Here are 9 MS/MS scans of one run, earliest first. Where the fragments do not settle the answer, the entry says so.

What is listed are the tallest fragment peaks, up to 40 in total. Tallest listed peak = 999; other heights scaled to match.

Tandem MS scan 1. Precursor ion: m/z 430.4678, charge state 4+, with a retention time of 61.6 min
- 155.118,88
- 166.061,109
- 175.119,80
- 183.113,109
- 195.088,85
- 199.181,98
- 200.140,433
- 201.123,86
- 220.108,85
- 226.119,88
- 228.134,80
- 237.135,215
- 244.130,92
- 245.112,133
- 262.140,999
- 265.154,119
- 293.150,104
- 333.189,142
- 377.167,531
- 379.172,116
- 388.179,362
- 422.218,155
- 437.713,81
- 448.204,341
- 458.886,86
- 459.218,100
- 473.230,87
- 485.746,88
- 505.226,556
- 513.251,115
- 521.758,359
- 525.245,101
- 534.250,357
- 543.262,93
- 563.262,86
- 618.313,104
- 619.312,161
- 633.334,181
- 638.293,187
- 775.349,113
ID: NIVHGINHTDIGADDK [good]
Theoretical neutral mass: 1717.8384 Da
Mass error: +2.2 ppm
Share of listed intensity explained: 50%
Species: Pseudomonas aeruginosa
Precursor neutral mass: 1717.842 Da
Fragment ions:
internal HG 195.088
a2 200.140
b2 228.134
internal VH 237.135
y2-18 244.130
y2-17 245.112
y2 262.140
y3 377.167
internal HGIN 422.218
y4 448.204
y5 505.226
y6 618.313

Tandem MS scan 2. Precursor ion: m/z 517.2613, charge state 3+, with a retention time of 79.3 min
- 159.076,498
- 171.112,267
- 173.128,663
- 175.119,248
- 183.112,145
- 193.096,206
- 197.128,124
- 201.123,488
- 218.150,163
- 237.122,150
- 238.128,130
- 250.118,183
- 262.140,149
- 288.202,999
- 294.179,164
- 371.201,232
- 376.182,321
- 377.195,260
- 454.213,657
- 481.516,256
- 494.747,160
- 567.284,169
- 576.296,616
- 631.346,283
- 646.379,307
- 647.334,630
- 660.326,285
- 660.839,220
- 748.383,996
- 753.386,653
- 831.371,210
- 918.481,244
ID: unknown
Precursor neutral mass: 1548.762 Da

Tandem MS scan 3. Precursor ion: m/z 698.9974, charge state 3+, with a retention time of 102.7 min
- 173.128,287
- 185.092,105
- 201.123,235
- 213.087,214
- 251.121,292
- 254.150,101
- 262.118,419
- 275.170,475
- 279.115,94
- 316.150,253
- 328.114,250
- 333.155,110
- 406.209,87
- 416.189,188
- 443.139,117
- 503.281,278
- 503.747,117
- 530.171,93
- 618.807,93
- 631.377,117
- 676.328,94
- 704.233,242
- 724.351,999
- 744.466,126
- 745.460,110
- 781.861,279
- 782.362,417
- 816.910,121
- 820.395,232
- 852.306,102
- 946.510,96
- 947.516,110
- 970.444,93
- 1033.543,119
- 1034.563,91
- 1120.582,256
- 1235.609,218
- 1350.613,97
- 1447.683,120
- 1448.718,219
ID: GGFATVDPDDSSSDIKLDGAK [firm]
Theoretical neutral mass: 2093.9753 Da
Mass error: -2.4 ppm
Share of listed intensity explained: 68%
Species: Pseudomonas aeruginosa
Precursor neutral mass: 2093.970 Da
Fragment ions:
internal DP-28 185.092
y2-17 201.123
internal DP 213.087
b3 262.118
y3 275.170
internal TVD 316.150
internal DPD 328.114
b4 333.155
b5-18 416.189
internal DPDD 443.139
y5 503.281
y6 631.377
y14^2 724.351
y7 744.466
y15^2 781.861
y15^2+i 782.362
y9 946.510
y9+i 947.516
y10 1033.543
y11 1120.582
y12 1235.609
y14 1447.683

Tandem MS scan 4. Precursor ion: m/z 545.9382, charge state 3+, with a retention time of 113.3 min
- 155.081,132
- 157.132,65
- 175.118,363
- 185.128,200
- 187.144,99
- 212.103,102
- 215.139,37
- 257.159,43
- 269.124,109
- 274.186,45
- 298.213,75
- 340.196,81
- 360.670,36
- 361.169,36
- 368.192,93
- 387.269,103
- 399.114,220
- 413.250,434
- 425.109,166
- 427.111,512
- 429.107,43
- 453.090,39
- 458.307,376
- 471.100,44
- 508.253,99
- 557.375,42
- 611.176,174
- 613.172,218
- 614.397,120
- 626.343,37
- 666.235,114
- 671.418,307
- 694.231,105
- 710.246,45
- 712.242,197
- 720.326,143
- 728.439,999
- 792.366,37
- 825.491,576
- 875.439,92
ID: unidentified
Precursor neutral mass: 1634.793 Da

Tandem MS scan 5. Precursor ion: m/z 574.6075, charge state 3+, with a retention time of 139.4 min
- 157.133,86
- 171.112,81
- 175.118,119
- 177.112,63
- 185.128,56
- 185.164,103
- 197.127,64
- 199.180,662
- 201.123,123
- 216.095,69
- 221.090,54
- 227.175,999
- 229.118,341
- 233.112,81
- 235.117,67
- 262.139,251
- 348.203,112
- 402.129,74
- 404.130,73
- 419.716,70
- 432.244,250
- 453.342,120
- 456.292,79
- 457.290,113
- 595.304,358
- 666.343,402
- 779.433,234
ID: no peptide assigned
Precursor neutral mass: 1720.801 Da

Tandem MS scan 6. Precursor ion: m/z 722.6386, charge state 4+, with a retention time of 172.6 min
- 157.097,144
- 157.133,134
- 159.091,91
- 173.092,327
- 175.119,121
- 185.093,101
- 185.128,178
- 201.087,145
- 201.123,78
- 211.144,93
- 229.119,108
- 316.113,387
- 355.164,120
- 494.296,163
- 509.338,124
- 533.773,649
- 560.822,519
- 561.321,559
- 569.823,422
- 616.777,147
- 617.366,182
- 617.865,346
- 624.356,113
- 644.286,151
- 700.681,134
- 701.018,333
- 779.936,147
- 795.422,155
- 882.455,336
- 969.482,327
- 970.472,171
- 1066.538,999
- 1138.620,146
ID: LAESQKPLVATLLAEDAAPSSTAEAYLK [good]
Theoretical neutral mass: 2886.5226 Da
Mass error: +0.9 ppm
Share of listed intensity explained: 71%
Species: Pseudomonas aeruginosa
Precursor neutral mass: 2886.525 Da
Fragment ions:
internal PS-28 157.097
a2 157.133
internal AT 173.092
internal PS 185.093
b2 185.128
internal AE 201.087
internal PL 211.144
internal AED 316.113
y4 494.296
y10^2 533.773
b11-18^2 560.822
b11-18^2+i 561.321
b11^2 569.823
b12-18^2 617.366
y7 795.422
y8 882.455
y9 969.482
y10 1066.538

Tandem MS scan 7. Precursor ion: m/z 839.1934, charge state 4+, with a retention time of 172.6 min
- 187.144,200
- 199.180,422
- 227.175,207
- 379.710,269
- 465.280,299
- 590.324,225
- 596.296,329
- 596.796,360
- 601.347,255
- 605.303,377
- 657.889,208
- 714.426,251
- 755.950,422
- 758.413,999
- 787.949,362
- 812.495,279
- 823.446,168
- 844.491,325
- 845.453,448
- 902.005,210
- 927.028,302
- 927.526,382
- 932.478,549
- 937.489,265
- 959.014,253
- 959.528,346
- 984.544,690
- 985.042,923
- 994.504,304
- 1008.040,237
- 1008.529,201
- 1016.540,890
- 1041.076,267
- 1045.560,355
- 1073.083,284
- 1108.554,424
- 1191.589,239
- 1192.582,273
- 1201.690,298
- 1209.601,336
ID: unidentified
Precursor neutral mass: 3352.744 Da

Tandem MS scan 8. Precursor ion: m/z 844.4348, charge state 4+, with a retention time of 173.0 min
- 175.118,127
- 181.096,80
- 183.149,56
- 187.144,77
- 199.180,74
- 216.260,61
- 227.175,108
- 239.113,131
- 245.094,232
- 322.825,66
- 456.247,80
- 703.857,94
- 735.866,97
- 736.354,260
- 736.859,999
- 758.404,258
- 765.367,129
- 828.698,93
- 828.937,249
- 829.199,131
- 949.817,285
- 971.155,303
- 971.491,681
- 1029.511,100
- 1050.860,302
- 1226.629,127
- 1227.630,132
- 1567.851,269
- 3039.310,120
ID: not identified
Precursor neutral mass: 3373.710 Da

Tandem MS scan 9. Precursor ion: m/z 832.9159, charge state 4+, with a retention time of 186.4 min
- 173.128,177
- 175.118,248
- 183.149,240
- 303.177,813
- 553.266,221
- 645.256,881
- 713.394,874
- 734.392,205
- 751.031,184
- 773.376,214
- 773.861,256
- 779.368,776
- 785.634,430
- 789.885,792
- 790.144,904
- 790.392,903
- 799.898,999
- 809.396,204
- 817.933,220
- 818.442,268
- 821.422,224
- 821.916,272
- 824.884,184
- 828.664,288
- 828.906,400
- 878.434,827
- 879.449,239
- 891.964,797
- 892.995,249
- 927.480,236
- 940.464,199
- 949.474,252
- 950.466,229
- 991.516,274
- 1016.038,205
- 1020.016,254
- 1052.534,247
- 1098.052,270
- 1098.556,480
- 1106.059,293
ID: none found
Precursor neutral mass: 3327.634 Da

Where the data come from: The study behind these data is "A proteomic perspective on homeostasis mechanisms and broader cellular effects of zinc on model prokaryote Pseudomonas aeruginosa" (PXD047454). Sample origin: Pseudomonas aeruginosa PAO1. Proteomic study of how zinc availability affects Pseudomonas aeruginosa, comparing cultures grown in M9 minimal medium with or without 14.2 µM added Zn2+. Strain MPAO1 and a cntM knockout unable to make the zinc-complexing metabolite pseudopaline were used, with biological triplicates analysed by both DDA and DIA. Sample conditions: material: cells; medium: M9 minimal medium; time: 16 h (mid-log phase). Peptides were generated by digestion with trypsin. Instrument | Q Exactive.